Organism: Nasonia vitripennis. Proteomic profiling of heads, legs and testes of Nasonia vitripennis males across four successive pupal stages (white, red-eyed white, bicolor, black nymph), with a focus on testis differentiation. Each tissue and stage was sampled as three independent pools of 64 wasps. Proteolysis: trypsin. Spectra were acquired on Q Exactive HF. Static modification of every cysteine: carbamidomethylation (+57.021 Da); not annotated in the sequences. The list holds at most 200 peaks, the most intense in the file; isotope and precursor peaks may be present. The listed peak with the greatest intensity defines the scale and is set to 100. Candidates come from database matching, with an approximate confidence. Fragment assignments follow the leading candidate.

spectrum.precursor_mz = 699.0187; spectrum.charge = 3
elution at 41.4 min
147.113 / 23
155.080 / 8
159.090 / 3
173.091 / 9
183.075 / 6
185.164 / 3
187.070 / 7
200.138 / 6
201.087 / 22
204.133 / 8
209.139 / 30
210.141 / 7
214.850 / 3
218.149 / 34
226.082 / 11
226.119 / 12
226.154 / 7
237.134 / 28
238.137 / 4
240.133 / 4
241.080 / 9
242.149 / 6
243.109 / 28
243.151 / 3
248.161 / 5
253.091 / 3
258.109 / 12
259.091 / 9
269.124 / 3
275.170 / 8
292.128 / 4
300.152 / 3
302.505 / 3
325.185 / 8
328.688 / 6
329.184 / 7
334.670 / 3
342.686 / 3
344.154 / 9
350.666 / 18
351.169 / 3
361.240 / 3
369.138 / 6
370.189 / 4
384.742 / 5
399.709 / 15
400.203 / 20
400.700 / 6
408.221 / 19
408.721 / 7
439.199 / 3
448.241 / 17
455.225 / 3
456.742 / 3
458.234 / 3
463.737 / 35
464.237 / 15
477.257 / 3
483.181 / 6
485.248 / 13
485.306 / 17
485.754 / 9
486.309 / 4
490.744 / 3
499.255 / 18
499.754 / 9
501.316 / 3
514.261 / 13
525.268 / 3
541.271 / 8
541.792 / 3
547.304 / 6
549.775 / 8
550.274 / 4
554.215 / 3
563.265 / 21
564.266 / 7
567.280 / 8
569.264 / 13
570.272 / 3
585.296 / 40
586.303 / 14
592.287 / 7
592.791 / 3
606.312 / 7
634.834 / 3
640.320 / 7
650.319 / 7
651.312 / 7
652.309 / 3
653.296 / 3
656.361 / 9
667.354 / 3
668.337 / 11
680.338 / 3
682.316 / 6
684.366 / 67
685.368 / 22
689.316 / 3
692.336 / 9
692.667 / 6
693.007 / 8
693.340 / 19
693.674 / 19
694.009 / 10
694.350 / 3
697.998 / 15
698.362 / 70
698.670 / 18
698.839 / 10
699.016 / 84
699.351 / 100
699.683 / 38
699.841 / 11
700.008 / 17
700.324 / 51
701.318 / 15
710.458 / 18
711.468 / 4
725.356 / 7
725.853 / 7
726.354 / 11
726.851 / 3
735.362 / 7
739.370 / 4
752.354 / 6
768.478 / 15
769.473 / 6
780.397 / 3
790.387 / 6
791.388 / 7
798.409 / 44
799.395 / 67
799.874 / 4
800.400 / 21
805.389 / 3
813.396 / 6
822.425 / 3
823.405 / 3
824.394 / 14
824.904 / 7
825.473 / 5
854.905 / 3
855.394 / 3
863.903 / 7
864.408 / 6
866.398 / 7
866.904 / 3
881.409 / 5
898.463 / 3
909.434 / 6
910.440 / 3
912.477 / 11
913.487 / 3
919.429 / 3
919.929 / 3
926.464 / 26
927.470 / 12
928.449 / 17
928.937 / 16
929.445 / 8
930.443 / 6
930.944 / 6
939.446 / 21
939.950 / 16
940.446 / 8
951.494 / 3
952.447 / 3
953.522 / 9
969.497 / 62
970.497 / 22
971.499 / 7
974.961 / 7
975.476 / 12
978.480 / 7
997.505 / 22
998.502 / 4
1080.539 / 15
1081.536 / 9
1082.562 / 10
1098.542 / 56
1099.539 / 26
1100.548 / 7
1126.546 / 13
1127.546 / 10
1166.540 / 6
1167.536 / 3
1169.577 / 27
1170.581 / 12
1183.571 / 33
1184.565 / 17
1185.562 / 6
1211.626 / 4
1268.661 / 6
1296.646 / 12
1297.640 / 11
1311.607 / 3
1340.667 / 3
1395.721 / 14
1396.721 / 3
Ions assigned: [(147.113, "y1+"), (218.149, "y2+"), (448.241, "y4+"), (563.265, "y5+"), (350.666, "y6++"), (799.395, "y7+"), (400.203, "y7++"), (912.477, "y8+"), (456.742, "y8++"), (969.497, "y9+"), (485.248, "y9++"), (1098.542, "y10+"), (549.775, "y10++"), (1169.577, "y11+"), (791.388, "y15++"), (514.261, "b4+"), (585.296, "b5+"), (684.366, "b6+"), (342.686, "b6++"), (798.409, "b7+"), (399.709, "b7++"), (926.464, "b8+"), (463.737, "b8++"), (997.505, "b9+"), (499.255, "b9++"), (1126.546, "b10+"), (1183.571, "b11+"), (592.287, "b11++"), (1296.646, "b12+"), (1395.721, "b13+"), (939.446, "b17++"), (974.961, "b18++"), (200.138, "y2-H2O+"), (329.184, "y3-H2O+"), (682.316, "y6-H2O+"), (951.494, "y9-H2O+"), (1080.539, "y10-H2O+"), (269.124, "b2-NH3+"), (780.397, "b7-H2O+"), (909.434, "b8-NH3+"), (455.225, "b8-NH3++"), (490.744, "b9-NH3++"), (1166.540, "b11-NH3+"), (640.320, "b12-NH3++"), (1268.661, "a12+"), (693.340, "precursor-NH3+++"), (699.016, "precursor+++"), (173.091, "internal EA-CO"), (183.075, "internal EA-H2O"), (187.070, "internal EG"), (201.087, "internal EA"), (209.139, "internal VH-CO"), (237.134, "internal VH"), (243.109, "internal NQ"), (253.091, "internal HD"), (258.109, "internal AEG"), (300.152, "internal VEA"), (483.181, "internal HDTE"), (210.141, "internal VH-CO M+1"), (238.137, "internal VH M+1"), (351.169, "y6++ M+1"), (464.237, "b8++ M+1"), (485.754, "y9++ M+1"), (499.754, "b9++ M+1"), (550.274, "y10++ M+1"), (564.266, "y5+ M+1"), (586.303, "b5+ M+1"), (592.791, "b11++ M+1"), (685.368, "b6+ M+1"), (693.674, "precursor-NH3+++ M+1"), (694.009, "precursor-NH3+++ M+2"), (699.351, "precursor+++ M+1"), (699.683, "precursor+++ M+2"), (800.400, "y7+ M+1"), (910.440, "b8-NH3+ M+1"), (913.487, "y8+ M+1"), (927.470, "b8+ M+1"), (939.950, "b17++ M+1"), (940.446, "b17++ M+2"), (970.497, "y9+ M+1"), (971.499, "y9+ M+2"), (998.502, "b9+ M+1"), (1081.536, "y10-H2O+ M+1"), (1099.539, "y10+ M+1"), (1100.548, "y10+ M+2"), (1127.546, "b10+ M+1"), (1167.536, "b11-NH3+ M+1"), (1170.581, "y11+ M+1"), (1184.565, "b11+ M+1"), (1185.562, "b11+ M+2"), (1297.640, "b12+ M+1"), (1396.721, "b13+ M+1")]
Leading candidate: ERVEAVNQAEGIVHDTEAK
Match confidence: very high
Chemical formula: C87H143N27O33
Theoretical neutral mass: 2094.0342 Da
Explained intensity: 65%
Protein: Heat shock 70 kDa protein cognate 5 (A0A7M7LL53)
Position in protein: 582-600
Protein's organism: Nasonia vitripennis
Neutral mass: 2094.034 Da